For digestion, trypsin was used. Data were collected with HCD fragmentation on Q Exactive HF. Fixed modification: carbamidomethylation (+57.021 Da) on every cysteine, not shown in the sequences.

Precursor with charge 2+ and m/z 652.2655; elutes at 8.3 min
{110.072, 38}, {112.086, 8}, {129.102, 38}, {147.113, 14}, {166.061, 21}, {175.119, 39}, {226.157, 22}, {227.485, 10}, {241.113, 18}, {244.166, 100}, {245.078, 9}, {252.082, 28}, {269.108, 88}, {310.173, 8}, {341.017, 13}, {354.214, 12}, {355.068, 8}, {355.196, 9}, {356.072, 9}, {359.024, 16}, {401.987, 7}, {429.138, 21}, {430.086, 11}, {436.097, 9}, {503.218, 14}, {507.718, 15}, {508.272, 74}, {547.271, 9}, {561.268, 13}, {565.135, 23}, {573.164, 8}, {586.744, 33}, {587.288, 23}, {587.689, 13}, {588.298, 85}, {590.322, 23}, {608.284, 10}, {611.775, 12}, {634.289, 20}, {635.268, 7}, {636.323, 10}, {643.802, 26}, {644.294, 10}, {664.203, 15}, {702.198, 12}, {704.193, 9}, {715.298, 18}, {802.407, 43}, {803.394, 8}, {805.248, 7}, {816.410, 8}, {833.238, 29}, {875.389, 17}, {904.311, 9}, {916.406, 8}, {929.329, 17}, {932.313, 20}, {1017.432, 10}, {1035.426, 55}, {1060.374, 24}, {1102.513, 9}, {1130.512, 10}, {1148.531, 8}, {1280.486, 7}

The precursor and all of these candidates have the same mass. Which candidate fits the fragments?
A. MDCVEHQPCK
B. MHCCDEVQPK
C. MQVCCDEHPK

Answer B: MHCCDEVQPK. The matched b and y ions number 2 for A, 11 for B and 4 for C.

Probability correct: 99%
Explained peaks: 244.17 is y2, 269.11 is b2, 1035.43 is y8, 110.07 is H immonium, 129.10 is y1-H2O, 586.74 is y9++, 833.24 is b6, 1060.37 is b8, 226.16 is y2-H2O, 429.14 is b3, 932.31 is b7, 241.11 is a2, 875.39 is y7, 147.11 is y1, 354.21 is y3-H2O, 1017.43 is y8-H2O, 355.20 is y3-NH3, 704.19 is b5, 436.10 is CCD internal, 904.31 is a7, 805.25 is a6